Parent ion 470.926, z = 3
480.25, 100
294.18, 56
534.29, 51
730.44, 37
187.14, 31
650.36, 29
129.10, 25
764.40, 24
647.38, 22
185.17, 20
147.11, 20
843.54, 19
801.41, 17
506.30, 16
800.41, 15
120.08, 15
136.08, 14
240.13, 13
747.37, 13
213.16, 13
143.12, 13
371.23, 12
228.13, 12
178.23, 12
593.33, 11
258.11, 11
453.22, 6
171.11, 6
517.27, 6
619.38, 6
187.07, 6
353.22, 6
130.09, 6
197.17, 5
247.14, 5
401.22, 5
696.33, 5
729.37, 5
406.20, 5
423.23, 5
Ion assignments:
* 147.11 = y1
* 294.18 = y2
* 423.23 = y3
* 480.25 = y4
* 593.33 = y5
* 650.36 = y6
* 764.40 = y7
* 371.23 = b3
* 534.29 = b4
* 647.38 = b5
* 129.10 = y1-H2O
* 130.09 = y1-NH3
* 406.20 = y3-NH3
* 747.37 = y7-NH3
* 353.22 = b3-H2O
* 517.27 = b4-NH3
* 801.41 = b7-NH3
* 401.22 = b7-NH3++
* 506.30 = a4
* 619.38 = a5
* 143.12 = int GL-CO
* 171.11 = int GL
* 187.07 = int GE
* 228.13 = int IN
* 120.08 = imm F
* 136.08 = imm Y
Shortlist: {"KIEYINGLGEFK": "99%"}
Theoretical neutral mass: 1409.7555 Da | Explained intensity: 72% | Bonds covered: 9 of 11 | Measured neutral mass: 1409.756 Da | Order taken from the database: K1-E3

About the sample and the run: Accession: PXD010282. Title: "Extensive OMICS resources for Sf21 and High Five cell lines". The study's record names Spodoptera frugiperda and Trichoplusia ni. Sample details: strain: High Five; material: cells; extract: tryptic peptides, high pH reversed-phase prefractionated; method: MaxQuant Andromeda peak list, HCD FTMS. Proteolysis was carried out with trypsin. Note that fragments of known charge are reported as if singly charged.